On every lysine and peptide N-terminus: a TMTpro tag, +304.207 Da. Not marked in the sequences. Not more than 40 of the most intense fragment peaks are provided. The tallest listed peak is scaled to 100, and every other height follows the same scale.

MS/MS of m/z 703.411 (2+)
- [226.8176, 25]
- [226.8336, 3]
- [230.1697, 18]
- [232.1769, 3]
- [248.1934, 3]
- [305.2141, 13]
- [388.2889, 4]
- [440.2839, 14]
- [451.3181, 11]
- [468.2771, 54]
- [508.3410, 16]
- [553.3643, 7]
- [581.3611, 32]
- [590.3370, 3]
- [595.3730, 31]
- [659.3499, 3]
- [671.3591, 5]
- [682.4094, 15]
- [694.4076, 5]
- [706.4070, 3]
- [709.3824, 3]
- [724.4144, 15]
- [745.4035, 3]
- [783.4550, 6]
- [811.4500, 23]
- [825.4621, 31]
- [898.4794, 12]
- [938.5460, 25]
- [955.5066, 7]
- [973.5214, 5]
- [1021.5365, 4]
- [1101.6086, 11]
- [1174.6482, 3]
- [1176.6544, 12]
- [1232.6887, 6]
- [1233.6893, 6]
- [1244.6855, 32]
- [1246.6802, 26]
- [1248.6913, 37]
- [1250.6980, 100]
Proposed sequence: TIYESGK (prob. 0.95)
PTMs: only the fixed ones
Elemental formula: C51[13C]14H106N10[15N]4O19
Intensity explained: 25%
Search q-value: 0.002
Precursor neutral mass: 1404.807 Da
Order taken from the database: T1-Y3
Peak annotations: y1 +K = 451.3181; y2 +G = 508.3410; y3 +S = 595.3730; y4 +E = 724.4144; b3 +TIY = 682.4094; b4 +E = 811.4500; b5 +S = 898.4794; b6 +G = 955.5066; y4-H2O = 706.4070; a4 = 783.4550; precursor-H2O++ = 694.4076; intact tag = 305.2141

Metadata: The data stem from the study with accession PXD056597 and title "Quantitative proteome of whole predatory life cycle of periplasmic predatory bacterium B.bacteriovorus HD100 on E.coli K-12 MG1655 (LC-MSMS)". Sample from Bdellovibrio bacteriovorus HD100. Recorded for this sample: strain: HD100 and K-12 MG1655; material: cell pellet; genotype: wild type; medium: Ca/HEPES buffer. Digest: trypsin. These spectra were measured on Orbitrap Fusion Lumos.